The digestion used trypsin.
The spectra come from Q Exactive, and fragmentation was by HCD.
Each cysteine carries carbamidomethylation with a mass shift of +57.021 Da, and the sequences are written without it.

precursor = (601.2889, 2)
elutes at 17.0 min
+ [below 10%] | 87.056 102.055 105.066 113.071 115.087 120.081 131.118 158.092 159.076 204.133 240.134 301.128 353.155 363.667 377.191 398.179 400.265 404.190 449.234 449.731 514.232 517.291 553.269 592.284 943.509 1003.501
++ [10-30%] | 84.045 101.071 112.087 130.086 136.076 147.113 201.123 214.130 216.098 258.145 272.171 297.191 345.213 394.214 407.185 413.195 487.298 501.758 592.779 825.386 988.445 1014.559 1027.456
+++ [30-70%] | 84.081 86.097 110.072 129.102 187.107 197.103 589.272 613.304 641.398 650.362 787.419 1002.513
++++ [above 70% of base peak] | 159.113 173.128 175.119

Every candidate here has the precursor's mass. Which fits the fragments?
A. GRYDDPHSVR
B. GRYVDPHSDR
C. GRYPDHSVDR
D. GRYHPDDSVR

GRYPDHSVDR, listed as C. For the b and y ions, the match counts are 8 for A, 9 for B, 12 for C and 9 for D.

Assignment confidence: 99%
Matched peaks: 110.072 [H immonium]; 112.087 [R-NH3 immonium]; 136.076 [Y immonium]; 158.092 [y1-NH3+]; 175.119 [y1+]; 197.103 [b2-NH3+]; 214.130 [b2+]; 363.667 [b6++]; 377.191 [b3+]; 398.179 [b7-H2O++]; 404.190 [y7-H2O++]; 407.185 [b7++]; 413.195 [y7++]; 514.232 [b9++]; 589.272 [b5+]; 592.284 [parent-H2O++]; 592.779 [parent-NH3++]; 613.304 [y5+]; 825.386 [y7+]; 988.445 [y8+]; 1027.456 [b9+]
Probably co-isolated: SISQHYSKPR (2+), giving 201.123 [b2+]; 272.171 [y2+]; 400.265 [y3+]; 487.298 [y4+]; 553.269 [b5+]; 650.362 [y5+]; 787.419 [y6+]; 1002.513 [y8+]